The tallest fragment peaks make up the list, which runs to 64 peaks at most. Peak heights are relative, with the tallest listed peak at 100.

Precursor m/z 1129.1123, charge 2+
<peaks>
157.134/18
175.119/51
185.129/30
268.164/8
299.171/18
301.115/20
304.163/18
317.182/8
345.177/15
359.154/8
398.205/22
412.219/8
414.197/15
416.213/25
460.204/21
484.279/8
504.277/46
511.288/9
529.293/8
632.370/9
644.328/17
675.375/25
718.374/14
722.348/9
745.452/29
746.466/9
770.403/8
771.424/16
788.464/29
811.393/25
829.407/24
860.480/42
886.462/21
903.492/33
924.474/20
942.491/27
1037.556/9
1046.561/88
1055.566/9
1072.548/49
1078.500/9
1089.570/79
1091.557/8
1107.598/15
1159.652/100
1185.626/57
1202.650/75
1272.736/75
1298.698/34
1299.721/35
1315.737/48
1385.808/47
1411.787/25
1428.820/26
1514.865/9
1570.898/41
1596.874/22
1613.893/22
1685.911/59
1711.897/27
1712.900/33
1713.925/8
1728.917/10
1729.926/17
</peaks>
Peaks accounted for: [(157.134, "a_2"), (175.119, "y_1"), (185.129, "b_2"), (268.164, "b_3-H2O"), (299.171, "internal-GQL"), (301.115, "internal-DGQ"), (304.163, "y_2"), (345.177, "internal-TSGV"), (359.154, "internal-SGVD"), (412.219, "b_5-H2O"), (414.197, "internal-DGQL"), (504.277, "y_4"), (511.288, "b_6-H2O"), (529.293, "b_6"), (644.328, "b_7"), (675.375, "y_5"), (788.464, "y_6"), (811.393, "b_9-H2O"), (829.407, "b_9"), (886.462, "y_7-NH3"), (903.492, "y_7"), (924.474, "b_10-H2O"), (942.491, "b_10"), (1037.556, "b_11-H2O"), (1055.566, "b_11"), (1072.548, "y_8-NH3"), (1089.570, "y_8"), (1185.626, "y_9-NH3"), (1202.650, "y_9"), (1298.698, "y_10-NH3"), (1315.737, "y_10"), (1411.787, "y_11-NH3"), (1428.820, "y_11"), (1596.874, "y_13-NH3"), (1613.893, "y_13"), (1711.897, "y_14-NH3"), (1712.900, "y_14-NH3 isotope"), (1728.917, "y_14"), (1729.926, "y_14 isotope")]
Candidate peptides:
  IATSGVDGQLIIWDIK[+43.0058]SLER (confidence 0.85)
Modifications: carbamylation on K16 | Calculated mass: 2256.2114 Da | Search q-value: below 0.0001 | Protein's organism: Dreissena polymorpha | Precursor neutral mass: 2256.210 Da

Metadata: Species sampled: Dreissena polymorpha. The protein sample was treated with trypsin for digestion. For these measurements the instrument was Q Exactive HF.